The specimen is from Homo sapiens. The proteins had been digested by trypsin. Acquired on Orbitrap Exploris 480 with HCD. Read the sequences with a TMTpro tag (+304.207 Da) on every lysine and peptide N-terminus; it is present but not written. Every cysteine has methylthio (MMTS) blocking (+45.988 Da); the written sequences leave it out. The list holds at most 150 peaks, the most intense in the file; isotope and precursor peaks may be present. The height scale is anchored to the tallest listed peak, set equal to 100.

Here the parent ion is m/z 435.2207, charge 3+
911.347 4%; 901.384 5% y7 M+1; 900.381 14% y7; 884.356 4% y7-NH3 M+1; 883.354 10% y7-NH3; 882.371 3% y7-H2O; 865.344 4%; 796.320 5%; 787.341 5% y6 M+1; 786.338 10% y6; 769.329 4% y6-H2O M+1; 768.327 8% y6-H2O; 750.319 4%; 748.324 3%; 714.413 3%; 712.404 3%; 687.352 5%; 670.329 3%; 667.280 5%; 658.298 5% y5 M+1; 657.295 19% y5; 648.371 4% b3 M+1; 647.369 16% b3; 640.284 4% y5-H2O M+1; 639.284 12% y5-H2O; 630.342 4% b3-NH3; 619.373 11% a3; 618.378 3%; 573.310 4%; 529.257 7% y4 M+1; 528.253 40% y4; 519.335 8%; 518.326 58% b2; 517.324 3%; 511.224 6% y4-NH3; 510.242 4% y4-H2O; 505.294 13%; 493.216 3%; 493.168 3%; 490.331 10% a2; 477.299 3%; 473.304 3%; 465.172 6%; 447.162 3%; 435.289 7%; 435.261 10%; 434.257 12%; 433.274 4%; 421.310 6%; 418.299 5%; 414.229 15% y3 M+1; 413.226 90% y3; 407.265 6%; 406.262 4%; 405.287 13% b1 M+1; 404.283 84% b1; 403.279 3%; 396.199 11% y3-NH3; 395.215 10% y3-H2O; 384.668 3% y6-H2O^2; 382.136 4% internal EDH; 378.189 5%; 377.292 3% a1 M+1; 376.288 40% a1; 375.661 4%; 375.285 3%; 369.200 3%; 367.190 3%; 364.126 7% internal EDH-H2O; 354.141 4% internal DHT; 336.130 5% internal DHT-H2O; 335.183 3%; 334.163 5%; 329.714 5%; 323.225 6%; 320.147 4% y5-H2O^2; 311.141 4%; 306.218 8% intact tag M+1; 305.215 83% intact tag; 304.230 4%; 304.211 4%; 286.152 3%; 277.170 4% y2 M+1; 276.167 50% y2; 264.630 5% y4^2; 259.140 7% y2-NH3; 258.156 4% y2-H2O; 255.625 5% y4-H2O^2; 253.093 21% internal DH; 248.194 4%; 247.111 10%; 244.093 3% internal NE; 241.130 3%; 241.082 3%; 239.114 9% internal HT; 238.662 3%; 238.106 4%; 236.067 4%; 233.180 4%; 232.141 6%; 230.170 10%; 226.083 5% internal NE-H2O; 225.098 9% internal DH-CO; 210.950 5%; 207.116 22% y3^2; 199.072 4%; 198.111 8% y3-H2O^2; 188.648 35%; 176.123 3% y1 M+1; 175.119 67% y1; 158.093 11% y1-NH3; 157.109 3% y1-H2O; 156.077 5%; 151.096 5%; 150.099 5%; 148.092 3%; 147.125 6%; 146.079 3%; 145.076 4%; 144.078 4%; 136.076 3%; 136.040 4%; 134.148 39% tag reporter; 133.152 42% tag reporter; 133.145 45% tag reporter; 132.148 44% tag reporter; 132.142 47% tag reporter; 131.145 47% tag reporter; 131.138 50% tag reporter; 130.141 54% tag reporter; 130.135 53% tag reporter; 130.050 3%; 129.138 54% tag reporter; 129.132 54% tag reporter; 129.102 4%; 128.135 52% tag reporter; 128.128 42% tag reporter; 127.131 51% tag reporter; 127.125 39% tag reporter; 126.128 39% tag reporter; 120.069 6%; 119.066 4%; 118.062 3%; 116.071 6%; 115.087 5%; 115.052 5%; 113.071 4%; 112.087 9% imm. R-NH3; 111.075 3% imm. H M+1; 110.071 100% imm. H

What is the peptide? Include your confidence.
1. VNEEDHTR, probability 99%

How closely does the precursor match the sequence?
Error in ppm: -6.6 (calculated m/z 435.2236).

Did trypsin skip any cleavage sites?
No missed sites.

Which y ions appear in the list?
y1, y2, y3, y4, y5, y6 and y7.

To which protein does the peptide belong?
Creatine kinase U-type, mitochondrial (CKMT1A, P12532), residues 262 to 269.